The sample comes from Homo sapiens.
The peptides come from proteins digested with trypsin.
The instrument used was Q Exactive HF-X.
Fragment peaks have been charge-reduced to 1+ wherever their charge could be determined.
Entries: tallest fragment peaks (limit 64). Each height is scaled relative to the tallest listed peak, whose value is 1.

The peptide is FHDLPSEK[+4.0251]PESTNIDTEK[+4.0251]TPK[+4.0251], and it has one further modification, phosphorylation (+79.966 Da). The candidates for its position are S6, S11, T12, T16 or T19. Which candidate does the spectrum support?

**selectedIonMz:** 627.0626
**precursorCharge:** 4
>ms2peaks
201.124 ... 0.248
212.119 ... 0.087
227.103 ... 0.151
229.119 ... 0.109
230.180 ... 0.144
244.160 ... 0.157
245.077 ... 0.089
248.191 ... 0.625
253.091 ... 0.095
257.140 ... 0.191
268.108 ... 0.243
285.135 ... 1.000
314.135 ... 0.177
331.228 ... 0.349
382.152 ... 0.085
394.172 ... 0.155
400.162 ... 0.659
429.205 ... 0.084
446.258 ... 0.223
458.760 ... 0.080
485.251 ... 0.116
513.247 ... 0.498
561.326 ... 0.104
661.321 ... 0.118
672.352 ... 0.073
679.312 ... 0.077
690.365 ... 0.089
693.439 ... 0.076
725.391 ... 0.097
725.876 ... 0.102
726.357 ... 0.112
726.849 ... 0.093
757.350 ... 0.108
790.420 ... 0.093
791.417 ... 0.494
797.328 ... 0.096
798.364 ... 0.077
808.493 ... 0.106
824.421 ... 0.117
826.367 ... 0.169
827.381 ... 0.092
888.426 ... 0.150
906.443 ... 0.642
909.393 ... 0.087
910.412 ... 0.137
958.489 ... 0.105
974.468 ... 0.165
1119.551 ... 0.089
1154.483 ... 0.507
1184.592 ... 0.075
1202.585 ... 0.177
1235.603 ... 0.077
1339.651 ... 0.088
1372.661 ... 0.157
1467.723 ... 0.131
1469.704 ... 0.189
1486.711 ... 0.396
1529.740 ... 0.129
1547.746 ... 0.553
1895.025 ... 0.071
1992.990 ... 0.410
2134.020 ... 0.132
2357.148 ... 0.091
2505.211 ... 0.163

Position of the modification: T19. Written out: FHDLPSEK[+4.0251]PESTNIDTEK[+4.0251]T[+79.9663]PK[+4.0251]. Putting the modification on T19 matches y3 at 429.205, y4 at 561.326 and y5 at 690.365; putting it on T16 does not. When tested against y6 at 791.417, y7 at 906.443 and b13 at 1486.711, the placement at T19 holds and the placement at T12 does not. The evidence from y6 at 791.417, y7 at 906.443 and b13 at 1486.711 fits T19 and not S11.

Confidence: very high
Interpreted peaks: int DL-CO (201.12), int PE (227.10), int DL (229.12), y2-H2O (230.18), y2 (248.19), int HD (253.09), a2 (257.14), b2 (285.14), int PSE (314.14), y3-H3PO4 (331.23), b3-H2O (382.15), b3 (400.16), y3 (429.21), int PSEK[+4.0251] (446.26), a4 (485.25), b4 (513.25), y4 (561.33), y11(2+) (661.32), y5-H2O (672.35), y5 (690.37), y6-H3PO4 (693.44), y13-H3PO4(2+) (725.39), y6 (791.42), b7 (826.37), y7-H2O (888.43), y7 (906.44), b8 (958.49), b10 (1184.59), b12 (1372.66), b13 (1486.71), y13-H2O (1529.74), y13 (1547.75), y17-H3PO4 (1895.03), y17 (1992.99)